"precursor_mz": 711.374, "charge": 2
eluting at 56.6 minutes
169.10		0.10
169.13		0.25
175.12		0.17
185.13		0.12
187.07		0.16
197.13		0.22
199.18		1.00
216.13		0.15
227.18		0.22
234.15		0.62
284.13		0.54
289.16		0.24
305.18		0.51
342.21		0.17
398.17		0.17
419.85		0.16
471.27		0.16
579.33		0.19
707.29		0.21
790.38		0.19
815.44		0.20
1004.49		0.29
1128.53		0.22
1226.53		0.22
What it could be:
  LIDQHYYAIASK, probability 99%
Modifications: none; Calculated mass: 1420.7351 Da; Bonds covered: 6 of 11; Observed mass: 1420.733 Da; Order not fixed by the main ion series: Q4-H5, Y6-A8, S11-K12
Ions assigned: 185.13 int(AI) | 199.18 a2 | 216.13 y2-H2O | 227.18 b2 | 234.15 y2 | 305.18 y3 | 342.21 b3 | 398.17 int(YYA) | 815.44 y7 | 1004.49 b8

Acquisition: The sample: organism: Thalassiosira pseudonana; strain: CCMP1335; material: whole cells; treatment: cobalt added (no zinc); time: log phase; medium: EDTA-buffered trace metal seawater medium. The protease here was trypsin. What were the spectra measured on? Q Exactive.